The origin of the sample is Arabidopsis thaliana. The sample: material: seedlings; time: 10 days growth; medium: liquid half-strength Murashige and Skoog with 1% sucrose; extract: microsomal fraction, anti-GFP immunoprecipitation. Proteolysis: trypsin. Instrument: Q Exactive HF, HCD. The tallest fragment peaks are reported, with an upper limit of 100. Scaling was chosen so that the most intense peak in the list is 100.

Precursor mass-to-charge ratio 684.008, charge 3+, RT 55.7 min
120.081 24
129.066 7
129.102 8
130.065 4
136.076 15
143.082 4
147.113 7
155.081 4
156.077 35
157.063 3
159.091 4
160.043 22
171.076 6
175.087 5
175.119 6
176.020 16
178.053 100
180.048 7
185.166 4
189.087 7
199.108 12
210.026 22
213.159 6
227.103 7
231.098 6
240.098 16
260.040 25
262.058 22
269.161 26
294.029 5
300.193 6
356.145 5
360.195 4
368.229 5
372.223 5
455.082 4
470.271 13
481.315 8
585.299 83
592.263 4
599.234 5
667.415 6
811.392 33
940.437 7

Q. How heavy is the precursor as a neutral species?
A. Result 2049.002 Da; calc: (m/z − 1.00728) × 3.

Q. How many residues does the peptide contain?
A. 18 amino acid residues.

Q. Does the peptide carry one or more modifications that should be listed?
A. None to report.

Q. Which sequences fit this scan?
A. RIAEDPEEQDAESVLVLH - almost certain

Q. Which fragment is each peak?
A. b5 (585.299) | y1 (156.077) | b7 (811.392) | y2 (269.161) | b4 (470.271) | y4 (481.315) | b8 (940.437) | y6 (667.415) | internal SVL (300.193) | y3 (368.229) | internal PEE (356.145) | internal PEEQD (599.234) | b10^2 (592.263)

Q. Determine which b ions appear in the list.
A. b4, b5, b7, b8 and b10.

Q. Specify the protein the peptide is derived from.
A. Eukaryotic translation initiation factor 3 subunit I (TIF3I1, Q38884), residues 126 to 143 (shared; other genes: 2).

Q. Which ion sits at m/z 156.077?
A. m/z: 156.077 | Ion: y1 | Description: the last residue (H), charge 1+

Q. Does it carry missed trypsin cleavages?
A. 1 missed, following R1.